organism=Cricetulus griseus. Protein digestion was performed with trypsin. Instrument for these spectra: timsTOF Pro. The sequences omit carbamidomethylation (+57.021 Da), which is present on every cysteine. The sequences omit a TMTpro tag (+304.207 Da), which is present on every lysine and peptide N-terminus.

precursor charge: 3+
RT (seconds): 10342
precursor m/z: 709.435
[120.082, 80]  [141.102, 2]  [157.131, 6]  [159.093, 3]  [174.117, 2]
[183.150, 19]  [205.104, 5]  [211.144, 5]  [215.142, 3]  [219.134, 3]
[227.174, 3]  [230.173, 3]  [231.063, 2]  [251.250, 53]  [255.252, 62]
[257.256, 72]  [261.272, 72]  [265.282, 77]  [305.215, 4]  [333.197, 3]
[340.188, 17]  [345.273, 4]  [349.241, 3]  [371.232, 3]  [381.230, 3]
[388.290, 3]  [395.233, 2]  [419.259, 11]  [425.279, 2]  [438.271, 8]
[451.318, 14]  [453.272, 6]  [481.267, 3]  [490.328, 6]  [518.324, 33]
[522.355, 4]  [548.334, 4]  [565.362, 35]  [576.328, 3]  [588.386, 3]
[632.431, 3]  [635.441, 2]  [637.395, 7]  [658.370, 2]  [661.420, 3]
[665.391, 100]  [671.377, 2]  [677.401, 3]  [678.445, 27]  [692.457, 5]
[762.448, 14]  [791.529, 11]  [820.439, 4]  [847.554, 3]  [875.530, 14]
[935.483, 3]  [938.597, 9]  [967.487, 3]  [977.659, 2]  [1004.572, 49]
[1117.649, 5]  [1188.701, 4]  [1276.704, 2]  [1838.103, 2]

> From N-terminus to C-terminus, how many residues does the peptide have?
Length: 13 residues.

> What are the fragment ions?
- 451.32: y1
- 565.36: y2
- 678.45: y3
- 791.53: y4
- 938.60: y5
- 419.26: b1
- 518.32: b2
- 665.39: b3
- 762.45: b4
- 875.53: b5
- 1004.57: b6
- 1117.65: b7
- 1188.70: b8
- 548.33: y2-17
- 661.42: y3-17
- 490.33: a2
- 637.40: a3
- 183.15: internal PL-28
- 211.14: internal PL
- 227.17: internal II
- 340.19: internal PLE
- 453.27: internal PLEL
- 671.38: internal PLELAF
- 120.08: F immonium
- 305.22: tag ion

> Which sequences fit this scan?
NVFPLELAFIINK [confident, 99%]

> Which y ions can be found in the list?
y1, y2, y3, y4 and y5.